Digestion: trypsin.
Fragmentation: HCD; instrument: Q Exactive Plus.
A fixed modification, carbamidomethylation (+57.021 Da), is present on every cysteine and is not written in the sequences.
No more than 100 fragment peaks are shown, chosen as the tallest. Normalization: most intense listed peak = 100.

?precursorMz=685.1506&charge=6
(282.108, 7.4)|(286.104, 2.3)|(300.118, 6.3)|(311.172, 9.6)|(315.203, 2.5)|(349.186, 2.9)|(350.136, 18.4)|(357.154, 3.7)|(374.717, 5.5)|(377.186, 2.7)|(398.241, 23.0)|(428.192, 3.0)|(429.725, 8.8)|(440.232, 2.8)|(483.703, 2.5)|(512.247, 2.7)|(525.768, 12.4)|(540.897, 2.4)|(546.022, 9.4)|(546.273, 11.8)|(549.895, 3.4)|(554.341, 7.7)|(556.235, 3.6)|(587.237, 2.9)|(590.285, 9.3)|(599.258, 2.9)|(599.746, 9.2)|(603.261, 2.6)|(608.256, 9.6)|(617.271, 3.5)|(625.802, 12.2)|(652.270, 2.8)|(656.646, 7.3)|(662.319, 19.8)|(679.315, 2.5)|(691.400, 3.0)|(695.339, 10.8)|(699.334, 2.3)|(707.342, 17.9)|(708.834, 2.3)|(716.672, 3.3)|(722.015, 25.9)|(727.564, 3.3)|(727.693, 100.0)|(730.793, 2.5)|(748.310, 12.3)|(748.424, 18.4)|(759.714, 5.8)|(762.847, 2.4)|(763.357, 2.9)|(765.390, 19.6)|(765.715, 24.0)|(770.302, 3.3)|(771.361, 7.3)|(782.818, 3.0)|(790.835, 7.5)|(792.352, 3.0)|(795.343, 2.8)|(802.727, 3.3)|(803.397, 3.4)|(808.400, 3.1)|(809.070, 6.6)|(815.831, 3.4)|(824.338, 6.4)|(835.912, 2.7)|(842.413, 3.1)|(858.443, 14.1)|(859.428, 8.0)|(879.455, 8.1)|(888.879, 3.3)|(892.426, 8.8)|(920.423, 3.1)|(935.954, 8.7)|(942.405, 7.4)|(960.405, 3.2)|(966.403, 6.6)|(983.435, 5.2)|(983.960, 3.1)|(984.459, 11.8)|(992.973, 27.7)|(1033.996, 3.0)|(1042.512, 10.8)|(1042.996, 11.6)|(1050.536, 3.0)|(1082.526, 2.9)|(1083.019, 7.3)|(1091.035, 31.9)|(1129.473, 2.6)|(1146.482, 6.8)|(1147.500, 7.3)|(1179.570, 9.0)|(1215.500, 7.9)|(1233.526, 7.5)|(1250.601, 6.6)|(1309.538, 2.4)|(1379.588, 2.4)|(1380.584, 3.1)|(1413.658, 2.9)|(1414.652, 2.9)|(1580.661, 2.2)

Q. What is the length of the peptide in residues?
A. Residues: 37.

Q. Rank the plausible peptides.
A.
1) WSTAPHDTSYSFDSTELPVNSNKQYAEGNMGHRPGPK	99%

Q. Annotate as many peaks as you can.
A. 727.69 (y20+++) | 1091.04 (y20++) | 992.97 (y18++) | 398.24 (y4) | 662.32 (y18+++) | 765.39 (y21+++) | 748.42 (y7) | 350.14 (int. SFD) | 707.34 (y13++) | 525.77 (y10++) | 748.31 (b13++) | 625.80 (y12++) | 984.46 (y18-NH3++) | 695.34 (y19+++) | 1042.51 (y19++) | 608.26 (b11-H2O++) | 311.17 (int. PVN) | 590.29 (y11++) | 1179.57 (y11) | 892.43 (y16++) | 935.95 (y17++) | 879.46 (y8) | 1215.50 (b11-H2O) | 554.34 (y5) | 1233.53 (b11) | 771.36 (y14++) | 1083.02 (y20-NH3++ 13C) | 1146.48 (b10) | 1250.60 (y12) | 374.72 (y7++) | 983.44 (b9) | 357.15 (b3-H2O) | 617.27 (b11++) | 983.96 (y18-H2O++) | 1380.58 (b12) | 808.40 (y22+++) | 782.82 (b14-H2O++) | 428.19 (b4-H2O) | 691.40 (y6) | 1050.54 (y10) | 1034.00 (y19-NH3++) | 1414.65 (y13 13C) | 1413.66 (y13) | 1082.53 (y20-NH3++) | 440.23 (y8++) | 795.34 (b7) | 512.25 (int. PVNSN) | 762.85 (y14-NH3++)

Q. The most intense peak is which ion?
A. What appears at m/z 727.693 is y20+++, namely the last 20 residues (PVNSNKQYAEGNMGHRPGPK), charge 3+.

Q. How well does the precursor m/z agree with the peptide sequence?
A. The mass error is -1.5 ppm, as the calculated m/z is 685.1516.